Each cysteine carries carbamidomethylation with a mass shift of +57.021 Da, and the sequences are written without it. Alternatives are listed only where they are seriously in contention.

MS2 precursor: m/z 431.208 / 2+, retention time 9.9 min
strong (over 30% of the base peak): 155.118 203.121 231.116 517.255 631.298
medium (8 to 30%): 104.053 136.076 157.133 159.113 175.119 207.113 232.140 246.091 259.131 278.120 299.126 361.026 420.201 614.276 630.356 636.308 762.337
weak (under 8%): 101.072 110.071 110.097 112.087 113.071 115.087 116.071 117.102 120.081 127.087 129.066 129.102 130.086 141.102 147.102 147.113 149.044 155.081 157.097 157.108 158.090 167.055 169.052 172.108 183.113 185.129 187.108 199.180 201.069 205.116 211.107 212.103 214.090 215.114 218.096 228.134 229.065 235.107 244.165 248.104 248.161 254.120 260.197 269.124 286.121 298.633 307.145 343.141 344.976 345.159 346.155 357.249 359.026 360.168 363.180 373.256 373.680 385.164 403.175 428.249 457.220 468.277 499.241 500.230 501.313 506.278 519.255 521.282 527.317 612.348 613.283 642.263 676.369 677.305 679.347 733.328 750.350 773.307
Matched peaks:
  175.119 y1
  232.140 y2
  363.180 y3
  420.201 y4
  517.255 y5
  259.131 y5²⁺
  631.298 y6
  762.337 y7
  231.116 b2
  345.159 b3
  157.108 y1-H2O
  158.090 y1-NH3
  215.114 y2-NH3
  346.155 y3-NH3
  403.175 y4-NH3
  500.230 y5-NH3
  614.276 y6-NH3
  203.121 a2
  127.087 int PG-CO
  155.081 int PG
  212.103 int NP
  218.096 int MN-CO
  246.091 int MN
  269.124 int NPG
  286.121 int PGM
  343.141 int MNP
  104.053 M immonium
  112.087 R-NH3 immonium
Peptide call: VMNPGMGR, probability 99%
Formula: C34H60N12O10S2
Calculated monoisotopic mass: 860.3997 Da
Share of listed intensity explained: 53%
Backbone bonds with an ion: 7 of 7
Organism: Chlamydomonas reinhardtii
Stretches of unproven order: none

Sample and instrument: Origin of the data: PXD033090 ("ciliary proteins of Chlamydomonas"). This sample is of Chlamydomonas reinhardtii origin. Conditions of this sample: strain: 21gr (CC-1690, mt+); genotype: wild type; material: cilia. The peptides result from digestion with trypsin. Fragment spectra were generated by HCD and measured on Q Exactive HF.